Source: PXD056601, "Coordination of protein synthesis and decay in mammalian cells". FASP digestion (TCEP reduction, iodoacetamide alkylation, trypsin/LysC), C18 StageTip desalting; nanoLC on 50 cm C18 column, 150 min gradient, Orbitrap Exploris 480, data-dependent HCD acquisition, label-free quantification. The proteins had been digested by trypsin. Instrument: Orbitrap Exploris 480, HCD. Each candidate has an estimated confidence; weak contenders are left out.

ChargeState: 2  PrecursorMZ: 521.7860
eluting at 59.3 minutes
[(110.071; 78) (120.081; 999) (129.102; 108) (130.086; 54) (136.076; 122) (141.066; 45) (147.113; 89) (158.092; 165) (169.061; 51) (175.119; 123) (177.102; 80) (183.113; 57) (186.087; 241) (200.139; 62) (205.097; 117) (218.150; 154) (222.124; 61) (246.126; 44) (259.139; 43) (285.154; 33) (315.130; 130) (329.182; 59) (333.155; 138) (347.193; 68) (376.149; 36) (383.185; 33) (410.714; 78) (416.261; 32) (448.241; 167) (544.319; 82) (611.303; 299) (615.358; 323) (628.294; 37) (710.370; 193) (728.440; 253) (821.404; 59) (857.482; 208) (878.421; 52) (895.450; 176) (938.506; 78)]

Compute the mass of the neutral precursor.
From (m/z − 1.00728) × 2 we get 1041.557 Da.

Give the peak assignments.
[(615.36, "y5"), (728.44, "y6"), (186.09, "b2"), (857.48, "y7"), (158.09, "a2"), (315.13, "b3"), (175.12, "y1"), (544.32, "y4"), (169.06, "b2-NH3"), (416.26, "y3")]

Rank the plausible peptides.
NAEIAQQLR [firm]
Another precursor seems to contribute: FGQVYTEAK, charge 2, m/z 521.76; its peaks: y1 147.11, b2 205.10, y2 218.15, b3 333.16, y3 347.19, y4 448.24, y5 611.30, y6 710.37, y8 895.45